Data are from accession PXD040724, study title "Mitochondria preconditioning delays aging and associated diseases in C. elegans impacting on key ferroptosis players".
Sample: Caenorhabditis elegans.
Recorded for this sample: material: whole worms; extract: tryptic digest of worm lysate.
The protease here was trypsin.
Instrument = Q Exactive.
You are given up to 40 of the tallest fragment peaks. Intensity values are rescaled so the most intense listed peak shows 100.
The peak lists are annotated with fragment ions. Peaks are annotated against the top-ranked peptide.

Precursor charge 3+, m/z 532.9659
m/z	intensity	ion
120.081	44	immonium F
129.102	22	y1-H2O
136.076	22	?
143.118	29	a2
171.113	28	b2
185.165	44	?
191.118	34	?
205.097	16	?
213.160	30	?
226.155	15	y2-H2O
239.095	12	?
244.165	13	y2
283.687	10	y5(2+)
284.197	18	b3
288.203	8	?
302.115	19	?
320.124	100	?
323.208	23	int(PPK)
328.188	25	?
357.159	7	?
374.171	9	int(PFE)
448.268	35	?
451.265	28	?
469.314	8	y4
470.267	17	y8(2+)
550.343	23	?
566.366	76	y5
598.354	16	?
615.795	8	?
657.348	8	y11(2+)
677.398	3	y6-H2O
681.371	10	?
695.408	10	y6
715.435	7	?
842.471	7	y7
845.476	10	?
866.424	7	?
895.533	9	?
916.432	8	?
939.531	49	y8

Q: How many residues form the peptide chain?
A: 14 residues.

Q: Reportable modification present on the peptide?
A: Yes, it bears carbamidomethylation on C6.

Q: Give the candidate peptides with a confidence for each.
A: VAILTC(+57.02)PFEPPKPK
Reliability: secure

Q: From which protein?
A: T-complex protein 1 subunit epsilon (cct-5, P47209), residues 247 to 260.

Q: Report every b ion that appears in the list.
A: b2 and b3.

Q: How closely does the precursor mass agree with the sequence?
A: The theoretical m/z is 532.9655, which gives an error of +0.8 ppm.